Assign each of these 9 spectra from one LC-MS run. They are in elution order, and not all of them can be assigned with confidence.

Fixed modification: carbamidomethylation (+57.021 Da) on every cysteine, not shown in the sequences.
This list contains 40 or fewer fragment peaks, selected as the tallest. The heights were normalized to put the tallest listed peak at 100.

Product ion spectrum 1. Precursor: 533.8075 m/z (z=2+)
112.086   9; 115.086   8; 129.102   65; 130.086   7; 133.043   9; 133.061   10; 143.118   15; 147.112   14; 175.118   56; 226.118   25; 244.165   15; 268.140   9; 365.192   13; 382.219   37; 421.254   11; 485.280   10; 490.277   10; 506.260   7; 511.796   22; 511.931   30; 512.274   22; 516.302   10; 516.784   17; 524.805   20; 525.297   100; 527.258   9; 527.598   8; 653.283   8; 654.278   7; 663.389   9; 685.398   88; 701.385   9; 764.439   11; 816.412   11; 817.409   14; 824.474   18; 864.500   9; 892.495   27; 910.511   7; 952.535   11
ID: VGLPQPATQR (40%)
Peaks accounted for:
112.09: imm. R-NH3
129.10: a2+
175.12: y1+
524.81: p-H2O++
525.30: p-NH3++
663.39: b7+
764.44: b8+
864.50: a9+
892.50: b9+
910.51: y8+

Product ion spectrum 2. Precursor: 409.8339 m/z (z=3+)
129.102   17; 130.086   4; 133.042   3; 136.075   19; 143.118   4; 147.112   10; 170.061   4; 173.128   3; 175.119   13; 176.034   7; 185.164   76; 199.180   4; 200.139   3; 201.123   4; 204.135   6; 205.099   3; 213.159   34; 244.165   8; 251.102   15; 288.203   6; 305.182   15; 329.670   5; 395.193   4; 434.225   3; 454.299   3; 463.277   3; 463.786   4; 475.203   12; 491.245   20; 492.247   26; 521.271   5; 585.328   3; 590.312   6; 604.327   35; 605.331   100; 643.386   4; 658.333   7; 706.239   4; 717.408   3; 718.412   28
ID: DYCMHYNPK (99%)
Peaks accounted for:
129.10: y1-H2O+
130.09: y1-NH3+
133.04: imm. C(cam)
136.08: imm. Y
147.11: y1+
244.17: y2+
251.10: a2+
329.67: y5++
395.19: y6++
475.20: y7++
521.27: y4+
658.33: y5+
Probable second peptide in the scan: VLLGETGK [z=2] - y2+ 204.14, b2+ 213.16, y3+ 305.18, y4+ 434.23, y5+ 491.25, y6+ 604.33, y7+ 717.41

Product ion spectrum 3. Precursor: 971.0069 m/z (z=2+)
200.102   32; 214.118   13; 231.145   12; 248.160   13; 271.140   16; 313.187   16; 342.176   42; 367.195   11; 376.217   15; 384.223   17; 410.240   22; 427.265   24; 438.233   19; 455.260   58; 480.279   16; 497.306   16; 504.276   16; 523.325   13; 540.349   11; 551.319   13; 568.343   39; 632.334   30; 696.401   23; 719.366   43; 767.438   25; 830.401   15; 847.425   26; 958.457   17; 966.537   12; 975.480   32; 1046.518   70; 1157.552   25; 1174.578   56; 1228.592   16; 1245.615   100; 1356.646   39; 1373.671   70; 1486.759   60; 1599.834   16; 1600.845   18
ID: AAAQLLQAQAQQSGAQQTK (99%)
Peaks accounted for:
200.10: int AQ
214.12: b3+
248.16: y2+
271.14: int AAQ
313.19: int AQL
342.18: b4+
376.22: y3+
384.22: int AAQL
427.27: a5+
438.23: b5-NH3+
455.26: b5+
504.28: y4+
540.35: a6+
551.32: b6-NH3+
568.34: b6+
632.33: y6+
696.40: b7+
719.37: y7+
767.44: b8+
830.40: y8-NH3+
847.43: y8+
958.46: y9-NH3+
966.54: b10+
975.48: y9+
1046.52: y10+
1157.55: y11-NH3+
1174.58: y11+
1228.59: y12-NH3+
1245.62: y12+
1356.65: y13-NH3+
1373.67: y13+
1486.76: y14+
1599.83: y15+
1600.85: y15+ isotope

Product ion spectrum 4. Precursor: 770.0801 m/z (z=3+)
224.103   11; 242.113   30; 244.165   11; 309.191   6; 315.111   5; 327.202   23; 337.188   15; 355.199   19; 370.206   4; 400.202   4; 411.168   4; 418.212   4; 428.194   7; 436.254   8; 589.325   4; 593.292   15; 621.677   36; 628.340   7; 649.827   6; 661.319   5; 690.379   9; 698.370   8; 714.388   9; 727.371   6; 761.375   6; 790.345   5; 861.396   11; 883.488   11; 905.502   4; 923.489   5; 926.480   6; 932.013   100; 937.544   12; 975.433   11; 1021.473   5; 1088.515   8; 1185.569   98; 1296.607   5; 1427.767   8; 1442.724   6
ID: GMGSLPPLQPQQHPVLPVAGER (60%)
Peaks accounted for:
315.11: b4-H2O+
355.20: int GSLP
428.19: b5-H2O+
436.25: int PPLQ
628.34: y6+
714.39: y13++
883.49: y16++
932.01: y17++
937.54: y9+
1427.77: y13+

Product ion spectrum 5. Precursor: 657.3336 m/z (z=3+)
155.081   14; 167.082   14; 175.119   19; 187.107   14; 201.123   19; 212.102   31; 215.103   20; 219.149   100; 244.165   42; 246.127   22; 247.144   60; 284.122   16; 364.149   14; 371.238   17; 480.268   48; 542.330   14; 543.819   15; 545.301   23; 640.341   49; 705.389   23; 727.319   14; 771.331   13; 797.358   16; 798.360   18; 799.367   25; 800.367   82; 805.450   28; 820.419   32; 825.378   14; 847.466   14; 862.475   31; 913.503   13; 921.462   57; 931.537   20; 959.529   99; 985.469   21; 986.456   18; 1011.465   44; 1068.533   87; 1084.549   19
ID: DARPSICPNPGFIEQLR (90%)
Peaks accounted for:
175.12: y1+
212.10: b4-NH3++
480.27: y8++
545.30: y4+
640.34: b6+
800.37: b7+
805.45: y6+
862.48: y7+
959.53: y8+
1011.47: b9+

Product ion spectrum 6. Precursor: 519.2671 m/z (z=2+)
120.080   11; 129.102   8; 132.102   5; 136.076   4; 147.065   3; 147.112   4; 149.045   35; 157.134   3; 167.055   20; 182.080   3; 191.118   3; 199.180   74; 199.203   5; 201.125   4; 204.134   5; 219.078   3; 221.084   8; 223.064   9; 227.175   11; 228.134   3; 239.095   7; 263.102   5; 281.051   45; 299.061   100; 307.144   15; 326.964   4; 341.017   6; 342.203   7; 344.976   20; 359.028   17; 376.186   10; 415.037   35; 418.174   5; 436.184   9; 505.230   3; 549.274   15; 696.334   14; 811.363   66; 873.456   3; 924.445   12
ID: LLDPESAHR (70%)
Peaks accounted for:
199.18: a2+
227.18: b2+
342.20: b3+
696.33: y6+
811.36: y7+
924.45: y8+

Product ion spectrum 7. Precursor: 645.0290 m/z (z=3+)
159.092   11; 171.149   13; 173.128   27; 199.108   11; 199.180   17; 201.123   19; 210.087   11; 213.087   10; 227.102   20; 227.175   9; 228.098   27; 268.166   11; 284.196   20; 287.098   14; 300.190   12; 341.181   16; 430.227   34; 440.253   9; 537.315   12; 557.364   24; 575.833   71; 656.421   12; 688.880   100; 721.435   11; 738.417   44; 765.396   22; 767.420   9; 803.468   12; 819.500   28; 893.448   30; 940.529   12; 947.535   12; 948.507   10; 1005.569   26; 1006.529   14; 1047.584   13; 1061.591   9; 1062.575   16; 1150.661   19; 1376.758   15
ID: GTSIVVPEPLHFLLPGEK (90%)
Peaks accounted for:
173.13: int SI-CO
199.11: int PE-CO
199.18: int LL-CO
201.12: int SI
227.10: int PE
227.18: int LL
228.10: b3-H2O+
268.17: int LPG
300.19: int SIV
341.18: b4-H2O+
430.23: y4+
440.25: b5-H2O+
575.83: y10++
688.88: y12++
721.44: int PLHFLL
738.42: y13++
803.47: y7+
940.53: y8+
1150.66: y10+
1376.76: y12+

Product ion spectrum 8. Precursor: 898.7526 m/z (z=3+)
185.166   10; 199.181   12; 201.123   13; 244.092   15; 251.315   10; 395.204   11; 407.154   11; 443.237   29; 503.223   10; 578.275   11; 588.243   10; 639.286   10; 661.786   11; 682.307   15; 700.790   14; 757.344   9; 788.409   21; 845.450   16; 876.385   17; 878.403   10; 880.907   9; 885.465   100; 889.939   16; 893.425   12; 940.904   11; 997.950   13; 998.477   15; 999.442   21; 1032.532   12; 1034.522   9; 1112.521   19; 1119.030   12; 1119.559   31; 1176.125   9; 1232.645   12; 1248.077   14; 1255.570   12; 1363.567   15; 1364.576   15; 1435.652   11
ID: ENYPCLVDAEGDVISFPPITNSEK (90%)
Peaks accounted for:
201.12: int IS
244.09: b2+
407.15: b3+
443.24: y8++
578.28: y5+
788.41: y7+
876.39: b7+
885.47: y8+
1032.53: y9+
1119.56: y10+
1232.65: y11+

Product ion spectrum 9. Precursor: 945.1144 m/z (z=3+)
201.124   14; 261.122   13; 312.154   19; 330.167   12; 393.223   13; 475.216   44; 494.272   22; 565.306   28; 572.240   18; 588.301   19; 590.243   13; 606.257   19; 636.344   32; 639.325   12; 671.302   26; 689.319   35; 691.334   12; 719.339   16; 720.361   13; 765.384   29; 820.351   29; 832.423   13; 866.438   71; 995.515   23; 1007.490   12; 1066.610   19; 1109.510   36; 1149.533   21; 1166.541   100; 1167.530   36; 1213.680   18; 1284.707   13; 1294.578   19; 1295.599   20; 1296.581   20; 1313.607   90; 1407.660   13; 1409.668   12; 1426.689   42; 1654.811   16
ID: ESLMEVMPYVDILFGNETEAATFAR (99%)
Peaks accounted for:
201.12: int SL
261.12: int PY
312.15: b3-H2O+
330.17: b3+
393.22: y3+
475.22: int PYVD
494.27: y4+
565.31: y5+
572.24: b5-H2O+
588.30: int PYVDI
590.24: b5+
636.34: y6+
671.30: b6-H2O+
689.32: b6+
765.38: y7+
820.35: b7+
866.44: y8+
1007.49: y18++
1109.51: y10+
1149.53: y11-NH3+
1166.54: y11+
1294.58: b11+
1295.60: y12-H2O+
1296.58: y12-NH3+
1313.61: y12+
1407.66: b12+
1409.67: y13-NH3+
1426.69: y13+
1654.81: y15+

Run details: Organism: Cricetulus griseus. Cleavage enzyme: trypsin. Mass spectrometer Orbitrap Eclipse, fragmentation HCD.